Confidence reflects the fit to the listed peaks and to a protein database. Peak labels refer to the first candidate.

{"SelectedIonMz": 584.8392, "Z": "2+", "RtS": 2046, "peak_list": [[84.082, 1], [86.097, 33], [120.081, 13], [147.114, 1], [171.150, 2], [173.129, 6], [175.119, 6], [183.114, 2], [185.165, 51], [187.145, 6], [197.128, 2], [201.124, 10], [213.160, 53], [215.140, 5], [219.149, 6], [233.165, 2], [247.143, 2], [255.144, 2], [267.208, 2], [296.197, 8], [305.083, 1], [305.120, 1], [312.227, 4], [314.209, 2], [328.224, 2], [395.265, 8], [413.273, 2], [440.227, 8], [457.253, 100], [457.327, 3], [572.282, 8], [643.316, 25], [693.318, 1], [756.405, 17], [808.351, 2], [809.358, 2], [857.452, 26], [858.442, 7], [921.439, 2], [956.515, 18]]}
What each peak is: 175.119 [y1 +R], 457.253 [y4 +PNA], 572.282 [y5 +D], 643.316 [y6 +A], 756.405 [y7 +L], 857.452 [y8 +T], 956.515 [y9 +V], 213.160 [b2 +LV], 312.227 [b3 +V], 413.273 [b4 +T], 440.227 [y4-NH3], 395.265 [b4-H2O], 185.165 [a2], 173.129 [int VT-CO], 183.114 [int VT-H2O], 187.145 [int TL-CO], 197.128 [int TL-H2O], 201.124 [int VT], 215.140 [int TL], 296.197 [int VTL-H2O], 314.209 [int VTL], 86.097 [immonium L/I]
Possible peptides: {"LVVTLADPNAR": 0.99}
Modifications: none | Molecular formula: C51H89N15O16 | Mass error: +2.3 ppm | Backbone bonds with an ion: 7 of 10 | Species: Sordaria macrospora | Neutral mass: 1167.664 Da

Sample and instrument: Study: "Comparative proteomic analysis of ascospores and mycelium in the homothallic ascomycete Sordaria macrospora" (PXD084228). The sample was taken from Sordaria macrospora. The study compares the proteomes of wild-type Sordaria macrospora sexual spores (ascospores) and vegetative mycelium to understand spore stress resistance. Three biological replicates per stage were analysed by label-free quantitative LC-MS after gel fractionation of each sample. The peptides result from digestion with trypsin. Tandem mass spectra were obtained on Q Exactive HF by means of HCD fragmentation.